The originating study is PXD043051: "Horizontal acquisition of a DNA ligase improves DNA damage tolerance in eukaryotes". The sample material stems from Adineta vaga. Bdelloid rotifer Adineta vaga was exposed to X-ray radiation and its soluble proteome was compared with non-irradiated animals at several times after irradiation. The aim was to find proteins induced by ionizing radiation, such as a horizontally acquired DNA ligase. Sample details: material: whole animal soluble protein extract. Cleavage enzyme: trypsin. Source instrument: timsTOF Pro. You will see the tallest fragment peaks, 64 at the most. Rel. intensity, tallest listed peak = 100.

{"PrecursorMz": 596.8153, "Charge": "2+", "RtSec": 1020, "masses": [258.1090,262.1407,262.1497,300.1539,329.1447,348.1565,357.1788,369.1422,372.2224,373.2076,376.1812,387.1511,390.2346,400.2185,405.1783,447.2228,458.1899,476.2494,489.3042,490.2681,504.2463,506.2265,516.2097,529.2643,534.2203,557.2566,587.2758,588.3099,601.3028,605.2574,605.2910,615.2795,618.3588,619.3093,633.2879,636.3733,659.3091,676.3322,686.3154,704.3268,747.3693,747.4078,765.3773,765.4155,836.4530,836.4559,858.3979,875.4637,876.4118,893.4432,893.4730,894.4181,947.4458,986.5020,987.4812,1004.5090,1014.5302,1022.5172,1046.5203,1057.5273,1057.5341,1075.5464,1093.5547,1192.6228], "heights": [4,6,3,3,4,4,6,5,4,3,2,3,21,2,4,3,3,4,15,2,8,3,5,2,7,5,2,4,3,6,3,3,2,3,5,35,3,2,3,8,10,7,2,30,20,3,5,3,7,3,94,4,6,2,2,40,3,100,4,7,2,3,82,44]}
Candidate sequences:
#1 VAEGAEFVKDK - 99%
PTMs: none
Formula: C53H85N13O18
Matched intensity: 81%
Cleavages seen: 10 of 10
Observed mass: 1191.616 Da
Marked peaks:
- y9, 1022.52
- y8, 893.47
- y10, 1093.55
- precursor, 1192.62
- y9-H2O, 1004.51
- y5, 636.37
- y6, 765.42
- y3, 390.23
- y7, 836.45
- y4, 489.30
- b7, 704.33
- y6-H2O, 747.41
- y2, 262.14
- b4, 357.18
- b6, 557.26
- internal AEG, 258.11
- internal GAEF, 405.18
- internal AEGA, 329.14
- y3-H2O, 372.22
- internal AEF, 348.16
- b10, 1046.52
- internal EGAE, 387.15
- y3-NH3, 373.21
- y8-H2O, 875.46
- b3, 300.15
- internal AEFV, 447.22
- b7-H2O, 686.32
- y10-H2O, 1075.55
- y5-H2O, 618.36
- a7, 676.33
- a6, 529.26
- internal FVKD, 490.27